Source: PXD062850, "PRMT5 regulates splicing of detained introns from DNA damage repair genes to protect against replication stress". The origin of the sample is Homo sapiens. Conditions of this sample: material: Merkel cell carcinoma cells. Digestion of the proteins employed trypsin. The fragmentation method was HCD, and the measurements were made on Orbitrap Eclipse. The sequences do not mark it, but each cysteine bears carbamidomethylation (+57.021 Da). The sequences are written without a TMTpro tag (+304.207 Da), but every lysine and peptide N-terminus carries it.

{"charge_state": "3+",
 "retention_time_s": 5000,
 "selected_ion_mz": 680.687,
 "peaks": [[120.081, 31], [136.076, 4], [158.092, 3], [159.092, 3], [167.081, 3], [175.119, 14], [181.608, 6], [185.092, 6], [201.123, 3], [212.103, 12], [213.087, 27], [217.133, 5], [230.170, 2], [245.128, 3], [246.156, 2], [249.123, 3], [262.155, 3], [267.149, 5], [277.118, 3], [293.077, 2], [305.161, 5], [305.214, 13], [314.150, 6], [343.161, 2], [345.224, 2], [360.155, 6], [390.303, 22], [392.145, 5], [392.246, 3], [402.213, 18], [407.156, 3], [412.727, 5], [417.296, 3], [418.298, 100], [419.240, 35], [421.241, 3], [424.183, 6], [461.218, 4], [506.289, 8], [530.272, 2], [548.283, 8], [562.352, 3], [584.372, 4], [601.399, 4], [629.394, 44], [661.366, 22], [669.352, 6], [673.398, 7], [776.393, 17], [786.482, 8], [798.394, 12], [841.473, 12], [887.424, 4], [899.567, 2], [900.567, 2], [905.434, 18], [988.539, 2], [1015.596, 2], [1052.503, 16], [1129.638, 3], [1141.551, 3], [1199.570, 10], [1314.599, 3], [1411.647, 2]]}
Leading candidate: IPNPDFFEDLEPFR, confident, 99%
Chemical formula: C90[13C]7H139N19[15N]2O27
Theoretical neutral mass: 2039.0325 Da
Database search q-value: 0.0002
Organism: Homo sapiens
Measured neutral mass: 2039.039 Da
Assigned peaks:
ion	m/z
imm F	120.08
y1-NH3	158.09
y1	175.12
int PD-CO	185.09
int PN	212.10
int PD	213.09
int PF-CO	217.13
int PF	245.13
int FE-CO	249.12
int FE	277.12
y2-NH3	305.16
whole tag	305.21
int PDF	360.16
a1	390.30
int FED	392.15
y3-NH3	402.21
b1	418.30
y3	419.24
int FFE	424.18
y4-H2O	530.27
y4	548.28
a3	601.40
b3	629.39
y5	661.37
y6	776.39
b5	841.47
y7-H2O	887.42
y7	905.43
b6	988.54
y8	1052.50
y9	1199.57
y10	1314.60
y11	1411.65